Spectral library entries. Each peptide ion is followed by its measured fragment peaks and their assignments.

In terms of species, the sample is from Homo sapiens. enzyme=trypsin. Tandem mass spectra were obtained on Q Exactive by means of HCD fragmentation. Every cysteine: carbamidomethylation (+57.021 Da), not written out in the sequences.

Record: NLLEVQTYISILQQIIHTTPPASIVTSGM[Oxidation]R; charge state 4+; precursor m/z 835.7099
(129.103, 7.6);
(136.076, 24.8) Y immonium;
(155.118, 9.9);
(173.129, 15.2) int IS-CO;
(175.119, 11.7) y1;
(183.113, 14.9) int IS-H2O;
(195.113, 7.5) int PP;
(200.140, 76.7) a2;
(201.124, 19.0) int IS;
(228.135, 55.3) b2;
(242.150, 7.6) int LQ;
(243.134, 20.3) int LE;
(266.150, 17.9) int PPA;
(335.172, 33.6);
(341.219, 52.0) b3;
(342.206, 7.8) int LEV;
(353.182, 25.2) int PPAS;
(370.208, 7.3) int LQQ;
(379.176, 11.3) y3;
(402.210, 16.2) y4-CH4SO;
(448.258, 9.4);
(466.209, 25.2) y4;
(466.269, 8.6) int PPASI;
(470.262, 40.5) b4;
(503.258, 49.5) y5-CH4SO;
(517.770, 9.9) y10 2+;
(534.298, 37.5) y11-CH4SO 2+;
(551.257, 11.8);
(557.287, 7.5) y11-H2O 2+;
(558.300, 27.3);
(566.295, 100.0) y11 2+;
(567.250, 61.2);
(569.332, 16.7) b5;
(602.327, 40.6) y6-CH4SO;
(603.344, 11.1);
(650.330, 19.6);
(666.322, 54.0) y6;
(697.390, 9.8) b6;
(715.410, 7.6) y7-CH4SO;
(779.405, 9.2) y7;
(780.420, 8.5) b7-H2O;
(798.435, 13.7) b7;
(802.441, 13.8) y8-CH4SO;
(804.433, 8.4);
(866.443, 14.7) y8;
(873.483, 10.0) y9-CH4SO;
(917.519, 9.5);
(935.530, 8.6);
(937.479, 9.1) y9;
(943.489, 7.4) b8-H2O;
(944.484, 10.8) b8-NH3;
(961.502, 11.5) b8;
(970.532, 22.2) y10-CH4SO;
(1018.534, 11.1);
(1033.560, 9.2) y19 2+;
(1034.539, 27.4) y10;
(1067.588, 26.8) y11-CH4SO;
(1074.593, 9.7) b9;
(1115.590, 15.3);
(1117.633, 13.7);
(1131.584, 32.5) y11;
(1135.650, 10.3);
(1143.600, 9.8) b10-H2O;
(1269.685, 8.1) y13-CH4SO
Estimated probability: 0.99

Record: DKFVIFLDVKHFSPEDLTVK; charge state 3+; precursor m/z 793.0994
(129.103, 100.0) y1-H2O;
(130.087, 12.6) y1-NH3;
(136.076, 8.5);
(147.113, 20.7) y1;
(159.092, 7.6);
(173.129, 8.6) int TV-CO;
(184.108, 10.5);
(185.165, 9.1) int VI-CO;
(201.124, 7.1) int TV;
(209.093, 32.7);
(213.160, 9.5) int VI;
(219.150, 18.5) int FV-CO;
(226.119, 64.0) b2-H2O;
(227.103, 11.3) b2-NH3;
(228.171, 8.8) y2-H2O;
(231.125, 21.1);
(233.165, 16.0) int IF-CO;
(244.130, 53.0) b2;
(246.182, 20.0) y2;
(247.145, 25.7) int FV;
(261.160, 19.0) int IF;
(285.135, 10.9) int HF;
(304.166, 16.4);
(342.130, 14.2) int PED;
(347.228, 19.8) y3;
(355.177, 7.3);
(360.229, 20.6) int FVI;
(363.204, 11.2) a3;
(373.187, 39.9) b3-H2O;
(374.177, 6.9);
(375.239, 7.3) int KFV;
(376.187, 25.4) int FLD;
(391.198, 58.3) b3;
(403.234, 16.7);
(447.261, 6.9);
(460.314, 25.0) y4;
(462.273, 13.9) a4;
(475.256, 12.1) int FLDV;
(489.271, 12.2) int IFLD;
(490.267, 38.7) b4;
(538.251, 7.6);
(575.344, 18.2) y5;
(586.802, 26.5) y10 2+;
(588.341, 9.9);
(603.352, 14.9) b5;
(651.350, 7.2);
(700.384, 10.0) y12 2+;
(722.402, 15.5);
(801.437, 33.3) y7;
(814.443, 8.8) y14 2+;
(835.486, 15.6);
(871.436, 7.1) y8-NH3;
(887.976, 23.7) y15 2+;
(888.471, 77.6) y8;
(934.554, 10.6);
(944.516, 28.0) y16 2+;
(994.051, 19.0) y17 2+;
(1000.566, 7.6);
(1035.537, 48.3) y9;
(1067.586, 22.8) y18 2+;
(1081.624, 9.2);
(1154.584, 7.4) y10-H2O;
(1172.596, 48.0) y10;
(1300.692, 12.1) y11
Estimated probability: 0.99

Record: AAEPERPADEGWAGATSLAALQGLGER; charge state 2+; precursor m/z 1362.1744
(151.343, 7.1);
(151.357, 13.2);
(151.399, 12.0);
(151.413, 22.2);
(151.454, 8.4);
(151.468, 16.1);
(151.510, 2.2);
(151.524, 3.9);
(175.119, 14.9) y1;
(227.104, 3.4) int EP;
(341.183, 2.8);
(344.157, 2.4) y3-NH3;
(361.182, 3.6) y3;
(366.178, 8.5);
(383.204, 2.0) int PER;
(440.226, 2.6) int RPAD;
(514.264, 3.5) y5-NH3;
(531.288, 7.7) y5;
(626.326, 2.2) a6;
(642.325, 2.5) y6-NH3;
(654.322, 12.4) b6;
(659.342, 3.6) y6;
(666.319, 6.5) int PERPAD;
(772.430, 2.9) y7;
(794.416, 2.5) a8;
(822.408, 4.7) b8;
(839.438, 2.6);
(840.423, 7.8);
(843.466, 3.8) y8;
(865.452, 3.3);
(914.509, 3.6) y9;
(937.437, 100.0) b9;
(1027.588, 2.4) y10;
(1038.488, 2.0) a10;
(1066.478, 11.0) b10;
(1113.567, 11.6) y22 2+;
(1215.675, 2.7) y12;
(1218.114, 3.4) y24-NH3 2+;
(1218.598, 3.6);
(1226.621, 31.0) y24 2+;
(1228.081, 6.0);
(1291.652, 2.7);
(1309.580, 2.6) b12;
(1340.170, 5.8);
(1343.727, 5.7) y14;
(1344.706, 4.4);
(1353.179, 10.8) precursor-H2O 2+;
(1353.667, 20.5) precursor-NH3 2+;
(1364.131, 8.0);
(1380.630, 2.7) b13;
(1414.772, 5.5) y15;
(1600.840, 2.1) y16;
(1657.869, 13.4) y17;
(1768.898, 3.5) y18-H2O;
(1769.873, 3.8) y18-NH3;
(1786.909, 54.7) y18;
(1809.842, 2.5) b18;
(1880.909, 2.8);
(1884.908, 3.5) y19-NH3;
(1901.933, 4.5) y19;
(1951.919, 2.4) b20;
(2065.005, 2.4) b21;
(2070.036, 9.5) y21;
(2549.217, 4.0) b26
Estimated probability: 0.99

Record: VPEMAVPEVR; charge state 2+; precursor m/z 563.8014
(129.103, 9.8);
(130.065, 3.2);
(133.043, 2.7);
(136.076, 10.8);
(143.118, 4.9);
(147.113, 2.3);
(158.093, 4.0) y1-NH3;
(159.092, 4.0);
(169.134, 19.1) a2;
(173.129, 3.9);
(175.119, 20.3) y1;
(185.092, 2.5);
(187.108, 2.9);
(187.145, 2.1);
(197.129, 16.3) b2;
(199.108, 36.5) int PE-CO;
(201.124, 3.5);
(203.086, 2.9) int MA;
(213.086, 2.4);
(215.139, 2.3);
(227.103, 76.0) int PE;
(231.097, 2.8);
(233.096, 2.3) int EM-CO;
(244.129, 2.2);
(257.162, 3.6) y2-NH3;
(261.091, 3.5) int EM;
(274.188, 43.4) y2;
(285.135, 2.1);
(298.176, 2.3) a3;
(308.161, 2.2) b3-H2O;
(314.119, 3.0) int EMA-H2O;
(326.172, 19.7) b3;
(332.126, 3.8) int EMA;
(341.147, 2.5);
(358.144, 23.5) int PEM;
(381.214, 3.2);
(390.170, 2.1);
(401.184, 3.9);
(429.179, 24.3) int PEMA;
(435.198, 5.5);
(457.212, 3.8) b4;
(483.257, 17.1) y4-NH3;
(500.285, 84.3) y4;
(504.219, 2.8);
(505.267, 6.6) y9-H2O 2+;
(514.267, 38.1) y9 2+;
(528.250, 17.6) b5;
(538.305, 3.1);
(554.309, 3.5);
(599.352, 33.8) y5;
(619.329, 2.7);
(627.319, 3.0) b6;
(639.346, 7.7);
(670.389, 64.0) y6;
(675.870, 2.6);
(710.254, 3.0);
(776.406, 3.3);
(801.430, 100.0) y7;
(828.434, 3.5);
(853.427, 2.7);
(912.461, 9.3) y8-H2O;
(930.472, 71.7) y8;
(1014.529, 2.0);
(1027.526, 14.5) y9
Estimated probability: 0.99

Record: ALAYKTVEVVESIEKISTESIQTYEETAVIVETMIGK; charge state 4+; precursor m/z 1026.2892
(129.103, 34.8) y1-H2O;
(136.076, 65.1) Y immonium;
(173.129, 13.6) int TV-CO;
(185.129, 17.6) b2;
(201.124, 18.4) int TV;
(204.135, 56.8) y2;
(212.104, 25.5);
(213.088, 17.3);
(217.135, 18.8);
(237.124, 23.9) int TY-CO;
(245.129, 14.0);
(256.166, 23.2) b3;
(265.119, 23.4) int TY;
(293.114, 26.0) int YE;
(317.219, 39.8) y3;
(324.119, 16.1);
(342.130, 19.2);
(448.260, 31.0) y4;
(461.216, 21.3);
(549.308, 42.3) y5;
(574.293, 13.7);
(608.290, 26.1);
(673.358, 14.9);
(678.350, 46.1) y6;
(709.337, 24.1);
(777.418, 84.7) y7;
(822.422, 24.9);
(834.786, 19.3);
(840.782, 17.3) b23 3+;
(876.487, 22.6) b8;
(887.506, 26.9) b16 2+;
(888.497, 18.6);
(889.470, 15.9);
(890.503, 100.0) y8;
(931.026, 14.4) b17 2+;
(931.521, 19.0) b17 2+ isotope;
(945.479, 16.0);
(975.551, 46.6) b9;
(989.572, 92.4) y9;
(1010.481, 29.9);
(1023.039, 38.6);
(1046.067, 24.1) b19 2+;
(1060.608, 43.1) y10;
(1074.630, 22.7) b10;
(1080.581, 35.4) b20-H2O 2+;
(1089.587, 27.1) b20 2+;
(1125.511, 31.9);
(1137.121, 15.2) b21-H2O 2+;
(1146.122, 21.1) b21 2+;
(1161.658, 36.1) y11;
(1196.544, 25.3);
(1203.655, 18.2) b11;
(1210.151, 23.3) b22 2+;
(1231.613, 15.9);
(1232.606, 20.0);
(1251.683, 18.8) b23-H2O 2+;
(1272.697, 13.4) b12-H2O;
(1283.583, 43.9);
(1290.700, 39.8) b12;
(1344.691, 18.2);
(1419.743, 26.5) y13;
(1532.819, 14.3) b14;
(1533.832, 15.4) b14 isotope;
(1731.752, 14.5)
Estimated probability: 0.99